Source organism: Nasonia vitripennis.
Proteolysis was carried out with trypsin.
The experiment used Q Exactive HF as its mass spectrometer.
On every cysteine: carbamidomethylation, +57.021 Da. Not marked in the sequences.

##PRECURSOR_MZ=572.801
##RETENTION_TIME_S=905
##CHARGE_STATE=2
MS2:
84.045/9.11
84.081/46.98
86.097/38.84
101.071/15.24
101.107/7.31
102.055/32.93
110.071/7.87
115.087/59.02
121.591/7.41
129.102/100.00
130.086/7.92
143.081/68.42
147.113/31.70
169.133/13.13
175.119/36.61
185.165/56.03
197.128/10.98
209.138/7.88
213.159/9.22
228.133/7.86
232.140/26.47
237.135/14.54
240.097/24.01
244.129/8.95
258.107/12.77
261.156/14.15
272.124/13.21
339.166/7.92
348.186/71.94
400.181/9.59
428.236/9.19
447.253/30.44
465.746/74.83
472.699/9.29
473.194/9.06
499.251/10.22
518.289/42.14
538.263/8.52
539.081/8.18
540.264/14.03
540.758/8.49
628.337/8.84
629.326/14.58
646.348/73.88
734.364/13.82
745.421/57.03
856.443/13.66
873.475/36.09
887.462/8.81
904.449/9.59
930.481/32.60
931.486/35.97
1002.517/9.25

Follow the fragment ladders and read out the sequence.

The neutral mass is 1143.587 Da for the 2+ precursor at m/z 572.801.

y ladder (C-terminus first), start = water + proton (19.018):
y1 147.113: +128.095 = K
y2 261.156: +114.043 = N
y3 348.186: +87.030 = S
y4 447.253: +99.067 = V
y5 518.289: +71.036 = A
y6 646.348: +128.059 = Q
y7 745.421: +99.073 = V
y8 873.475: +128.054 = Q
y9 1002.517: +129.042 = E
Delta (MH+ - last y): 142.08 = maybe A + A

For the b series, read from the N-terminus and start from a proton (1.007):
b2 143.081: +142.074 = maybe A + A
b3 272.124: +129.043 = E
b4 400.181: +128.057 = Q
b5 499.251: +99.070 = V

That gives (142.074 Da)EQVQAVSNK; these steps do not settle the rest.

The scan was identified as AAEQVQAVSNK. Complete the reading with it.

AA accounts for the 142.074 gap (calc. 142.074).
Calculated mass 1143.588 Da; observed 1143.587 Da.

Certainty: 99%
Peak identities:
84.045: E-H2O immonium
84.081: K-NH3 immonium
101.071: Q immonium
101.107: K immonium
102.055: E immonium
115.087: a2
129.102: y1-H2O
130.086: y1-NH3
143.081: b2
147.113: y1
228.133: internal-QV
240.097: internal-EQ-H2O
244.129: a3
258.107: internal-EQ
261.156: y2
272.124: b3
348.186: y3
400.181: b4
428.236: y8-H2O(2+)
447.253: y4
499.251: b5
518.289: y5
628.337: y6-H2O
629.326: y6-NH3
646.348: y6
745.421: y7
856.443: y8-NH3
873.475: y8
1002.517: y9